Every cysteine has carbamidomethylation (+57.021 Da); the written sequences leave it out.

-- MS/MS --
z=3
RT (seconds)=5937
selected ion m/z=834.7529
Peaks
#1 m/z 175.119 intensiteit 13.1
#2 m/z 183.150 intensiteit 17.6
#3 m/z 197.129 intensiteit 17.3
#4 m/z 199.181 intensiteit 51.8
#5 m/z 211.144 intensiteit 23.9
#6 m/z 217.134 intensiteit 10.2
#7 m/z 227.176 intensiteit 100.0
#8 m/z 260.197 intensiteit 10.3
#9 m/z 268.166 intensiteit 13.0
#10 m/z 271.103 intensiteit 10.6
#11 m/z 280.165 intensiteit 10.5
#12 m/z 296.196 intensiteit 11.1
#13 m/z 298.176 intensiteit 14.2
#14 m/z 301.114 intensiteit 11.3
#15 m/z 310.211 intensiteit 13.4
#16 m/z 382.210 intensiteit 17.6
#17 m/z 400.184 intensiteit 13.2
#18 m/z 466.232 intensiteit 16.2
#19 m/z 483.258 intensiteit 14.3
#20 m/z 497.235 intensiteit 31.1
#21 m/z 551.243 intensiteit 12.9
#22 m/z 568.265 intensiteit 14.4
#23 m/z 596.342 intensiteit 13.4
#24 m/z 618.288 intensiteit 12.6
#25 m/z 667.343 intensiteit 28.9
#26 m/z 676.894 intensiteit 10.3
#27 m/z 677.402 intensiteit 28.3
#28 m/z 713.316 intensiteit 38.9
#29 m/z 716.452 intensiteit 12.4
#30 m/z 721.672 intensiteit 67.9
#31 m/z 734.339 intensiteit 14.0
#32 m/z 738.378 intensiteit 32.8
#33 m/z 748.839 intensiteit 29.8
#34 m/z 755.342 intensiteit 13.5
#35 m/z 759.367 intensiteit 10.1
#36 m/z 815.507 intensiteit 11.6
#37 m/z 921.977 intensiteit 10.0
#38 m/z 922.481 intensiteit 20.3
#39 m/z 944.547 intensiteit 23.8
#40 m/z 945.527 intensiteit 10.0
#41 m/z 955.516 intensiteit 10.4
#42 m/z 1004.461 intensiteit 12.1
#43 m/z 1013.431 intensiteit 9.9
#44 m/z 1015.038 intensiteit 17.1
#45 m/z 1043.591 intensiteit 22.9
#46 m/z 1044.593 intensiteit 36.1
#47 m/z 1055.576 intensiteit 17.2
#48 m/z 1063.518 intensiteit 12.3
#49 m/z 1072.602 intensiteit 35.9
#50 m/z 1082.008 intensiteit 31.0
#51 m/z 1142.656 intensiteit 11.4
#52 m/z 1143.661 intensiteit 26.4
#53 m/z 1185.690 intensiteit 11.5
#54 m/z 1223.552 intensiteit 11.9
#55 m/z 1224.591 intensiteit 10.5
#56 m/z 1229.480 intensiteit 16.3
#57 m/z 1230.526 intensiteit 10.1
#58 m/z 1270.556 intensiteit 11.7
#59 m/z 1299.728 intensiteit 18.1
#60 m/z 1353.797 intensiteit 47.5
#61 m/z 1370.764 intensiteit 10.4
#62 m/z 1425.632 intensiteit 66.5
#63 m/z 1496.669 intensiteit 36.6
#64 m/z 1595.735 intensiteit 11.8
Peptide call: ILIPGINDAVAPVTDEEHALYDH
ID confidence: 90%
Modifications: none
Chemical formula: C112H172N28O37
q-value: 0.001
Protein match: Cytosolic non-specific dipeptidase (Cndp2, Q9D1A2)
Residues: 257-279
Taxon: Mus musculus
Peptide ends: one end was not made by the enzyme
Interpreted peaks: 199.181 a2, 227.176 b2, 268.166 internal IPG, 271.103 y2, 280.165 internal PVT-H2O, 298.176 internal PVT, 301.114 internal NDA, 382.210 internal PGIN, 400.184 internal GIND, 497.235 internal PGIND, 618.288 y5, 713.316 y12^2, 721.672 y20^3, 748.839 y13^2, 755.342 y6, 759.367 y21^3, 1013.431 y8, 1082.008 y20^2, 1425.632 y12, 1496.669 y13, 1595.735 y14

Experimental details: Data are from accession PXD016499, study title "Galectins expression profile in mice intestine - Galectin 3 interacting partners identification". This sample is of Mus musculus origin. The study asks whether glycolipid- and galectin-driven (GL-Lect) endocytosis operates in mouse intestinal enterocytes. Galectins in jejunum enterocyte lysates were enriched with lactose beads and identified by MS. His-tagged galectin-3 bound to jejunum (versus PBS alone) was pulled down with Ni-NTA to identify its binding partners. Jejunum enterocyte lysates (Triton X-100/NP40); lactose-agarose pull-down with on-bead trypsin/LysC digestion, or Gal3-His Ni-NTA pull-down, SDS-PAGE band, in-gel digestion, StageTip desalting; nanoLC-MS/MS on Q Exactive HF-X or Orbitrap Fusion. Recorded for this sample: strain: C57BL/6; material: jejunum enterocytes. Proteolytic enzyme: trypsin. Ions fragmented via HCD.